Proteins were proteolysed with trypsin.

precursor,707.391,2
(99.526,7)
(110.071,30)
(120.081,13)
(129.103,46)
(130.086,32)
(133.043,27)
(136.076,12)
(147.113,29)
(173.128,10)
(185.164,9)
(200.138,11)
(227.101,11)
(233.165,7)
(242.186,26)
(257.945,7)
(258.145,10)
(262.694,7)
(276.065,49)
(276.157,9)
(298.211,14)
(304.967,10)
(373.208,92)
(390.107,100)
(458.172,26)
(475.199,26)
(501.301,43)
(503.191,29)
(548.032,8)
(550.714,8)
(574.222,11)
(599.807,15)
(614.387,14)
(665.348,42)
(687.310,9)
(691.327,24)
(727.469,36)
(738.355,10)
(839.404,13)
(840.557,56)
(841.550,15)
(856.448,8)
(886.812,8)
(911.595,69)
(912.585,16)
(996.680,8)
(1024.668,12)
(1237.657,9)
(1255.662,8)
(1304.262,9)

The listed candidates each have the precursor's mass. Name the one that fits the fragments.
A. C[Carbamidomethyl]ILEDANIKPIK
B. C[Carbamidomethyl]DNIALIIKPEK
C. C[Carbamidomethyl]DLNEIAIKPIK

B, namely C[Carbamidomethyl]DNIALIIKPEK. Matching b and y ions: 1 for A, 14 for B and 4 for C.

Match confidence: 0.99
Identified fragments:
129.103 → y1-H2O
130.086 → y1-NH3
133.043 → a1
147.113 → y1
227.101 → internal PE
242.186 → internal IK
258.145 → y2-H2O
276.065 → b2
276.157 → y2
298.211 → internal IAL
373.208 → y3
390.107 → b3
475.199 → a4
501.301 → y4
503.191 → b4
574.222 → b5
614.387 → y5
687.310 → b6
727.469 → y6
840.557 → y7
911.595 → y8
1024.668 → y9